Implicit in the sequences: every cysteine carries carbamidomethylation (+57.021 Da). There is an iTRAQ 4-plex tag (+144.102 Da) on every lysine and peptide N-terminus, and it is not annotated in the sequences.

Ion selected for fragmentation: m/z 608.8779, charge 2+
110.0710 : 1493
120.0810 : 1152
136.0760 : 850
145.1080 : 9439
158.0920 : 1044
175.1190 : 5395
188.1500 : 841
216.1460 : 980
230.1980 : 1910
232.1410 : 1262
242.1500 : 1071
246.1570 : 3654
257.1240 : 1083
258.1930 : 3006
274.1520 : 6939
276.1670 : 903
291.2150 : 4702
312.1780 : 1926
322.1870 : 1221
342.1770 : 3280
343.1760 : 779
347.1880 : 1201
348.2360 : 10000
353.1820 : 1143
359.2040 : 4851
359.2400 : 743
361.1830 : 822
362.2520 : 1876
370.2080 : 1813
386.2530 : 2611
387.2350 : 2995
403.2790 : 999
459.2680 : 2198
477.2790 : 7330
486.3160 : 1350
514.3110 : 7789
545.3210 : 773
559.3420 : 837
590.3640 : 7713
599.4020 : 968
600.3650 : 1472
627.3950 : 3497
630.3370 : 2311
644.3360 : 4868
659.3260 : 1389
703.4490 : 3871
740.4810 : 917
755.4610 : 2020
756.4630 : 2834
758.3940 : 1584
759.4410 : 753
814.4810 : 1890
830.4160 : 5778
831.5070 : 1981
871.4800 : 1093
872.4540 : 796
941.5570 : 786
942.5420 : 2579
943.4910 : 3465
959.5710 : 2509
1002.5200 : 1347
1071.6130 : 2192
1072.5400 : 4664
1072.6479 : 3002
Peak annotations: 145.1080: tag ion, 230.1980: a1, 242.1500: int QI, 257.1240: int QQ, 258.1930: b1, 291.2150: y1, 348.2360: y2, 370.2080: int QQI, 386.2530: b2, 459.2680: y3-18, 477.2790: y3, 486.3160: a3, 514.3110: b3, 590.3640: y4, 599.4020: a4, 600.3650: prec-17^2+, 627.3950: b4, 703.4490: y5, 740.4810: b5, 814.4810: y6-17, 831.5070: y6, 941.5570: y7-18, 942.5420: y7-17, 959.5710: y7
Top candidate: IQQIIEGK, 99%
PTMs: only the fixed ones
Formula: C49[13C]6H97N13[15N]2O15
Theoretical neutral mass: 1215.7431 Da
Intensity explained: 49%
Backbone bonds with an ion: 7 of 7
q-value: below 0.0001

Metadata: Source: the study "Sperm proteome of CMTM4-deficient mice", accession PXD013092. The specimen is from Mus musculus. Digestion protease: trypsin. The data come from Q Exactive.